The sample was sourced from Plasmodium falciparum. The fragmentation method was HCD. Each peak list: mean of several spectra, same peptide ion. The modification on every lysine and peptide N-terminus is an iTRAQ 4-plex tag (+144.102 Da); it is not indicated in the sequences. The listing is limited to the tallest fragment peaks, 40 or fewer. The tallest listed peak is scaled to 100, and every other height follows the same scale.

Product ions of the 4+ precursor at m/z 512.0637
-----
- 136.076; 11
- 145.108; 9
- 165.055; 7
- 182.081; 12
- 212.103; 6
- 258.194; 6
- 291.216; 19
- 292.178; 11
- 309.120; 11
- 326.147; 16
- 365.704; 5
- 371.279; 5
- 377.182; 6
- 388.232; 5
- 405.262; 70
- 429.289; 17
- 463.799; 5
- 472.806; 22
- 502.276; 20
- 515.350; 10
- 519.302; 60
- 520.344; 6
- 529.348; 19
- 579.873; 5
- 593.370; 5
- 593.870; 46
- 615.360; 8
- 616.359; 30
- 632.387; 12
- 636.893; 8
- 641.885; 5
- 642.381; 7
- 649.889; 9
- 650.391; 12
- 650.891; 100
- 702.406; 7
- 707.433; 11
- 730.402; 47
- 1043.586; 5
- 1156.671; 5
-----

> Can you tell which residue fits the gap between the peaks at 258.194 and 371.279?
Between the peaks lies a gap of 113.085, matching leucine or isoleucine (L/I), for which the residue mass is 113.084.

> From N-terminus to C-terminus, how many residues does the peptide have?
Its length is 14 residues.

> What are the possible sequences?
LIVKDSLENLLNNK
Assignment confidence: firm, 99%

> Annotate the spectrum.
m/z 291.216: y_1
m/z 405.262: y_2
m/z 519.302: y_3
m/z 632.387: y_4
m/z 258.194: b_1
m/z 371.279: b_2
m/z 429.289: b_5++
m/z 472.806: b_6++
m/z 529.348: b_7++
m/z 593.870: b_8++
m/z 650.891: b_9++
m/z 707.433: b_10++
m/z 388.232: y_2-NH3
m/z 502.276: y_3-NH3
m/z 615.360: y_4-NH3
m/z 463.799: b_6-H2O++
m/z 520.344: b_7-H2O++
m/z 641.885: b_9-H2O++
m/z 642.381: b_9-NH3++
m/z 145.108: cleaved tag

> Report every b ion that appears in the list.
b1, b2, b5, b6, b7, b8, b9 and b10.

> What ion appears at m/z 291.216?
The peak at m/z 291.216 is assigned to y_1, which represents the last residue (K), charge 1+.

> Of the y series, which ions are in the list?
y1, y2, y3 and y4.